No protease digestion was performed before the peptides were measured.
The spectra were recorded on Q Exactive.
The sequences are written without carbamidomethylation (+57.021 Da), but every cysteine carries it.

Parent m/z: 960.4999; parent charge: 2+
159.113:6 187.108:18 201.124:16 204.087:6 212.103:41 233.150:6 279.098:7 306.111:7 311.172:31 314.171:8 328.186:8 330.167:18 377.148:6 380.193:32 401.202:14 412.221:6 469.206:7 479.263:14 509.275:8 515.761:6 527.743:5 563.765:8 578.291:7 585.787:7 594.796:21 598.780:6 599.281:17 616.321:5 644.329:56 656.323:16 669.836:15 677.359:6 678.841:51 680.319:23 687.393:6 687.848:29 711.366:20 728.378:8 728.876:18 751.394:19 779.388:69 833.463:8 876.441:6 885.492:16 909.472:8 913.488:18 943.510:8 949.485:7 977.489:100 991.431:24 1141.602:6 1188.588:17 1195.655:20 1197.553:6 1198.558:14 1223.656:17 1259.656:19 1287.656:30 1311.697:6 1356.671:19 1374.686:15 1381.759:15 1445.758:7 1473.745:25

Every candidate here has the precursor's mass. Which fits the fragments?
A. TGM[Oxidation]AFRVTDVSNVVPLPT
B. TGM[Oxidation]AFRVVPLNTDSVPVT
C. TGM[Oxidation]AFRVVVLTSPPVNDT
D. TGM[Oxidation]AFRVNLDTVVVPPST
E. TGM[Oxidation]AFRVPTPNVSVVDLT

E - TGM[Oxidation]AFRVPTPNVSVVDLT. The matched b and y ions number 5 for A, 5 for B, 5 for C, 6 for D and 16 for E.

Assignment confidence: confident, 99%
Peak annotations: 233.15 y2, 943.51 y9, 1141.60 y11, 306.11 b3, 377.15 b4, 680.32 b6, 779.39 b7, 876.44 b8, 977.49 b9, 1188.59 b11, 594.80 b11^2+, 1287.66 b12, 644.33 b12^2+, 1374.69 b13, 687.85 b13^2+, 1473.75 b14, 330.17 y3-H2O, 1223.66 y12-NH3, 616.32 b6-CH4SO, 913.49 b9-CH4SO, 585.79 b11-H2O^2+, 1356.67 b13-H2O, 678.84 b13-H2O^2+, 728.38 b14-H2O^2+, 751.39 a7, 1259.66 a12, 1445.76 a14, 159.11 internal-VS-CO, 187.11 internal-VS, 212.10 internal-PN, 311.17 internal-PNV, 314.17 internal-VVD, 328.19 internal-VDL, 401.20 internal-SVVD, 412.22 internal-TPNV, 509.28 internal-PTPNV